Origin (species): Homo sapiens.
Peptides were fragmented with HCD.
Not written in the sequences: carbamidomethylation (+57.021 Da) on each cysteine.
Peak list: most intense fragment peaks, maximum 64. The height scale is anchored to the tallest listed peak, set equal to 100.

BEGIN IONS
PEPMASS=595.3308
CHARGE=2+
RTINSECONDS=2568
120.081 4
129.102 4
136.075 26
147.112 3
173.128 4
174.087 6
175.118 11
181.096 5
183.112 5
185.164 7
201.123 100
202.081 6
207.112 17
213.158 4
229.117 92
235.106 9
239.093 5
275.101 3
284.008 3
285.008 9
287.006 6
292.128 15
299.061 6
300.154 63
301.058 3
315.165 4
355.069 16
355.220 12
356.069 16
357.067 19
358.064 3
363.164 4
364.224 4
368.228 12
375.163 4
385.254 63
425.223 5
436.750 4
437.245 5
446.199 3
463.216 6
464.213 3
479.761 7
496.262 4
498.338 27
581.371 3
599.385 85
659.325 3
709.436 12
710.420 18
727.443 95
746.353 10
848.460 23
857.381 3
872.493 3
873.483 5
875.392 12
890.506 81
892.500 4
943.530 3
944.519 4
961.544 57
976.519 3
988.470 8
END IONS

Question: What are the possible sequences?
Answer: DLAYQTLPLR (almost certain)

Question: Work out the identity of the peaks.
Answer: 201.123 a2; 727.443 y6; 229.117 b2; 599.385 y5; 890.506 y7; 300.154 b3; 385.254 y3; 961.544 y8; 498.338 y4; 136.075 imm. Y; 710.420 y6-NH3; 207.112 internal AY-CO; 292.128 internal YQ; 368.228 y3-NH3; 355.220 y6-H2O++; 709.436 y6-H2O; 175.118 y1; 235.106 internal AY; 463.216 b4; 873.483 y7-NH3; 437.245 y7-NH3++; 436.750 y7-H2O++; 363.164 internal AYQ; 944.519 y8-NH3; 364.224 y6++; 872.493 y7-H2O; 943.530 y8-H2O; 464.213 internal AYQT; 581.371 y5-H2O

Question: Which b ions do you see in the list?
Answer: b2, b3 and b4.